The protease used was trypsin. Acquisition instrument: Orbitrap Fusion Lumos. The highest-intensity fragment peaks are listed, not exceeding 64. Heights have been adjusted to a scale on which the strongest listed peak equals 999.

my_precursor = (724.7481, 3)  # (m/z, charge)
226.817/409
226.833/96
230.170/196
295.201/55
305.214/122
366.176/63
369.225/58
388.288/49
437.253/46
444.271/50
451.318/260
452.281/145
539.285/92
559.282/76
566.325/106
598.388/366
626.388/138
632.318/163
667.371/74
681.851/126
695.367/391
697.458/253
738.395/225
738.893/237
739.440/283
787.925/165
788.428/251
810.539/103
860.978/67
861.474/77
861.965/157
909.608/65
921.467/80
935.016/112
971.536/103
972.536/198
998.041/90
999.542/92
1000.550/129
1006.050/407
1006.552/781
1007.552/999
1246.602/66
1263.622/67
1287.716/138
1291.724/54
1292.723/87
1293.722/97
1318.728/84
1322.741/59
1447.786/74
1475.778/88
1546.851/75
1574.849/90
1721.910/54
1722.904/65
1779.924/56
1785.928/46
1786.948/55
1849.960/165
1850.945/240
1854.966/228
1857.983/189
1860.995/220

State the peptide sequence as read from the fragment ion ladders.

The neutral mass of the precursor (m/z 724.7481, 3+) is 2171.222 Da.

y-ion ladder, read starting at the C-terminus, from H2O plus a proton (19.018):
y1 451.318: +432.300 = K(+304.21)
y2 598.388: +147.070 = F
y3 697.458: +99.070 = V
y4 810.539: +113.081 = L/I
y5 909.608: +99.069 = V
Gap between the last y ion and the whole peptide (MH+): 1262.62 = a stretch that the mass alone does not identify

b ladder as read from the N-terminus, with a proton (1.007) as the base:
b1 452.281: +451.274 = F with the terminal +304.21
b2 566.325: +114.044 = N
b3 695.367: +129.042 = E
b5 921.467: +226.100 = possibly E + P
b? 1263.622: +342.155 = a stretch that the mass alone does not identify
b? 1475.778: +212.156 = possibly L/I + V
b? 1574.849: +99.071 = V
b? 1721.910: +147.061 = F
Last b ion to MH+ minus water: 432.31 = K(+304.21)

What the steps support is [TMTpro]-FNE[226.100 Da][342.155 Da]VLVFK[TMTpro]; they leave the rest open. Read L as L or I.

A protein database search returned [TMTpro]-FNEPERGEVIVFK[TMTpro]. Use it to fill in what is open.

226.100 = PE (calculated 226.095)
342.155 = RGE (calculated 342.165)
The peptide's calculated mass is 2171.224 Da.

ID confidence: firm, 99%
Fragment annotation: 305.214: whole tag; 451.318: y1; 452.281: b1; 539.285: b6^2; 559.282: b7-NH3^2; 566.325: b2; 598.388: y2; 626.388: y8^2; 632.318: b8^2; 667.371: a3; 681.851: b9^2; 695.367: b3; 697.458: y3; 738.395: b10^2; 738.893: b10^2 13C; 739.440: y10^2; 787.925: b11^2; 788.428: b11^2 13C; 810.539: y4; 860.978: y12^2; 861.474: y12^2 13C; 909.608: y5; 921.467: b5; 1246.602: b8-NH3; 1263.622: b8; 1447.786: a10; 1475.778: b10; 1546.851: a11; 1574.849: b11; 1721.910: b12; 1722.904: b12 13C